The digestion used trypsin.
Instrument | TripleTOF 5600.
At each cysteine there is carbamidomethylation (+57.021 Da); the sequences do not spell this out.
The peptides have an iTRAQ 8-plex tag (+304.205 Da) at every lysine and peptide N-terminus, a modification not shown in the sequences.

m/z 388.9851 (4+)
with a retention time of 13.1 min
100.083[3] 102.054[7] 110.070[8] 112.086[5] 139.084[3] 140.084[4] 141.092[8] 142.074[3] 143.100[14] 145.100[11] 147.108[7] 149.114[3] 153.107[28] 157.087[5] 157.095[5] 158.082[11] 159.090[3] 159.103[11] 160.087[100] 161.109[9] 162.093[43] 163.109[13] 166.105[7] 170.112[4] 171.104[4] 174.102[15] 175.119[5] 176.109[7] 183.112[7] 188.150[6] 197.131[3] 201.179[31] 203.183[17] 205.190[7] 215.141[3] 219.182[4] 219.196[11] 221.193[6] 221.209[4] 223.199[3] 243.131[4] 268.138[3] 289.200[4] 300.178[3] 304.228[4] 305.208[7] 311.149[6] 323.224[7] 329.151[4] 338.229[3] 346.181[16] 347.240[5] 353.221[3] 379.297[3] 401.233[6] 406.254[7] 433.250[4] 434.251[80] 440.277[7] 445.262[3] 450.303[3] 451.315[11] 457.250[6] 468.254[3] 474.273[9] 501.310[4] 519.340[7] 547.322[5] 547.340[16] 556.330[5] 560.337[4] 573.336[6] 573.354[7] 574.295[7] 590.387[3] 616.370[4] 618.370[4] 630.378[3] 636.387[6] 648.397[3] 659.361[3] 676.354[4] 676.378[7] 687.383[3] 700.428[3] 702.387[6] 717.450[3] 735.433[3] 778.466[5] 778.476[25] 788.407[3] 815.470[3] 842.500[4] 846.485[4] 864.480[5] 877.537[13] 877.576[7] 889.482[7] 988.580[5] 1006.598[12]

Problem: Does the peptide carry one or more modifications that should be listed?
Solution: No, there is none to report.

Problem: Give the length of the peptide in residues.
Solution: Length: 9 residues.

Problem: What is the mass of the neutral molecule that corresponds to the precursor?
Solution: In daltons, 1551.911, from (m/z − 1.00728) × 4.

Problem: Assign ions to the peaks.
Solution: 451.315 -> y1 +K | 778.476 -> y5 | 877.537 -> y6 +V | 1006.598 -> y7 +E | 560.337 -> y8^2+ +I | 434.251 -> b1 +E | 547.340 -> b2 +I | 676.378 -> b3 +E | 889.482 -> b6 +VGG | 590.387 -> y2-NH3 | 988.580 -> y7-H2O | 406.254 -> a1 | 519.340 -> a2 | 102.054 -> immonium E | 112.086 -> immonium R-NH3 | 305.208 -> tag ion

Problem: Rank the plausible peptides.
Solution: EIEVGGGRK
Confidence: almost certain, 99%